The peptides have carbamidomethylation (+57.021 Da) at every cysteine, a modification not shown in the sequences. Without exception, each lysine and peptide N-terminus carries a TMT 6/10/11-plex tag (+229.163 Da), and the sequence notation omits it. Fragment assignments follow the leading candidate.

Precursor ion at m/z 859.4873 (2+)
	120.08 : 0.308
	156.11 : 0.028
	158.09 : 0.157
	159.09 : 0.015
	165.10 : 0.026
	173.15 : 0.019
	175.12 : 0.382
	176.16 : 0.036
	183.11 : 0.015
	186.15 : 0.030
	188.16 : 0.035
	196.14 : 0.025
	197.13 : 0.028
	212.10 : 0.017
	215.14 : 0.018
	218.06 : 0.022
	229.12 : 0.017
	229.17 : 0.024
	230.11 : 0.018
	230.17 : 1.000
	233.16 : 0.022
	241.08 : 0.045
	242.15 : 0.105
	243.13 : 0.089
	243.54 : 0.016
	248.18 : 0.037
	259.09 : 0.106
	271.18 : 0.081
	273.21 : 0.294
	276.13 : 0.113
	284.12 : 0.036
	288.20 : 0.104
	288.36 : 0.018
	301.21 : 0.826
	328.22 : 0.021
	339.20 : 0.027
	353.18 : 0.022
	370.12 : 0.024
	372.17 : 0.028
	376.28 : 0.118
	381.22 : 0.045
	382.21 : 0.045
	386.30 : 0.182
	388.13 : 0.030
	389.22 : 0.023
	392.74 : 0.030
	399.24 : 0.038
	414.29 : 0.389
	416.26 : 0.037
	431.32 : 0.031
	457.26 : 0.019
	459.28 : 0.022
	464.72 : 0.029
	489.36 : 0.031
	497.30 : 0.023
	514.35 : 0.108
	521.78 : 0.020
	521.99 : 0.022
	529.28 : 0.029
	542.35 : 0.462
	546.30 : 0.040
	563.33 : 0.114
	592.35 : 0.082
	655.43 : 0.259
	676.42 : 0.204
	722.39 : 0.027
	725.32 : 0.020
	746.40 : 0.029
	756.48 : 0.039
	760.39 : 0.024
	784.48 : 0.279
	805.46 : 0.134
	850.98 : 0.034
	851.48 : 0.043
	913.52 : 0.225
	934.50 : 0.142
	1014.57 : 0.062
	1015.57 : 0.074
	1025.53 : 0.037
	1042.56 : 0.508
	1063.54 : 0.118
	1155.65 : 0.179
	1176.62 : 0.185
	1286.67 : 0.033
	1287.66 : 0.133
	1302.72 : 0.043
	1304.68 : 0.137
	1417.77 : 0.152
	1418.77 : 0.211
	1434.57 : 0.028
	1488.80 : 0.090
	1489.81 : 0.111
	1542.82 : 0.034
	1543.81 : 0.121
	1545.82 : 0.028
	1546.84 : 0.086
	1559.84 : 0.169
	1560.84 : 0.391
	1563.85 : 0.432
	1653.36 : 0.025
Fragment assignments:
y1 175.12
y2 288.20
y3 416.26
y4 563.33
y5 676.42
y6 805.46
y7 934.50
y8 1063.54
y9 1176.62
y10 1304.68
y11 1417.77
b1 301.21
b2 414.29
b3 542.35
b4 655.43
b5 784.48
b6 913.52
b7 1042.56
b8 1155.65
b9 1302.72
y1-NH3 158.09
y2-NH3 271.18
y3-NH3 399.24
y4-NH3 546.30
y10-H2O 1286.67
y10-NH3 1287.66
b7-NH3 1025.53
a1 273.21
a2 386.30
a3 514.35
a5 756.48
a7 1014.57
parent-NH3 2+ 850.98
internal-LE-CO 215.14
internal-EE-H2O 241.08
internal-LQ 242.15
internal-LE 243.13
internal-EE 259.09
internal-FQ 276.13
internal-EEE-H2O 370.12
internal-LEE 372.17
internal-EEE 388.13
internal-LFQ 389.22
imm. F 120.08
whole tag 230.17
parent-NH3 2+ iso1 851.48
a7 iso1 1015.57
y11 iso1 1418.77
Interpretation: ALQLEEELFQLR
Match confidence: 99%
PTMs: only the fixed ones | Taxon: Homo sapiens | Precursor neutral mass: 1716.960 Da

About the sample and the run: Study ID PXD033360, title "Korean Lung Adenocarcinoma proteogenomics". Sample source (organism): Homo sapiens. The sample: material: lung tissue; clinical group: never-smoker lung adenocarcinoma without EGFR or ALK alteration; extract: tryptic peptides, high-pH reversed-phase fraction, global proteome; fraction: 16. Protein digestion was performed with trypsin. MS instrument: Q Exactive | fragmentation: HCD.